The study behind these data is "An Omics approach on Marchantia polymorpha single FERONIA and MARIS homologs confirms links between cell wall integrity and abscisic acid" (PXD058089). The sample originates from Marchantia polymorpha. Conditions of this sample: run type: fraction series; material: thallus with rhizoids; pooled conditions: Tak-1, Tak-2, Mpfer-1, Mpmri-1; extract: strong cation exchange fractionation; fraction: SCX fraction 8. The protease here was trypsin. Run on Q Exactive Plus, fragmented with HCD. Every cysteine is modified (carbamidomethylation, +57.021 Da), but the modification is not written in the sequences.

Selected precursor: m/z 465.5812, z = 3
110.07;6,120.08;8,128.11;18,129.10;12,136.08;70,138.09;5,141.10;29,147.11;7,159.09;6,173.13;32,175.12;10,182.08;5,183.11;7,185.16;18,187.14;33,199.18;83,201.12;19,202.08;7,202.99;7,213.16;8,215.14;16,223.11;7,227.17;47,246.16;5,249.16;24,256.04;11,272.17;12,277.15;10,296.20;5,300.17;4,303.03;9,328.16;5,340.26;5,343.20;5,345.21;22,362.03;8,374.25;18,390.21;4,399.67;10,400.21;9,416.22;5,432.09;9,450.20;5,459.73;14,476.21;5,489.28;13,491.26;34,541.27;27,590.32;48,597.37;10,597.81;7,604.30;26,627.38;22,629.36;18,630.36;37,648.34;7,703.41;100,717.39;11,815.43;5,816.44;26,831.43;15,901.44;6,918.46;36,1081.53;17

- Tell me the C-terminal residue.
  K, that is, lysine.

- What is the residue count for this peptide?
  12 amino acid residues.

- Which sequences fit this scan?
  VTLYSNIDDARK, secure

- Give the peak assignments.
  y1 (147.11) | y3 (374.25) | y4 (489.28) | y5 (604.30) | y6 (717.39) | y7 (831.43) | y7++ (416.22) | y8 (918.46) | y8++ (459.73) | y9 (1081.53) | y9++ (541.27) | y10++ (597.81) | y11++ (648.34) | b2 (201.12) | y1-H2O (129.10) | y8-NH3 (901.44) | b2-H2O (183.11) | b3-H2O (296.20) | a2 (173.13) | imm. Y (136.08)
Further peaks fit a co-eluting peptide: LIIVTQSR (2+), giving y1 (175.12) | b2 (227.17) | b3 (340.26) | y3 (390.21) | y4 (491.26) | y5 (590.32) | y6 (703.41)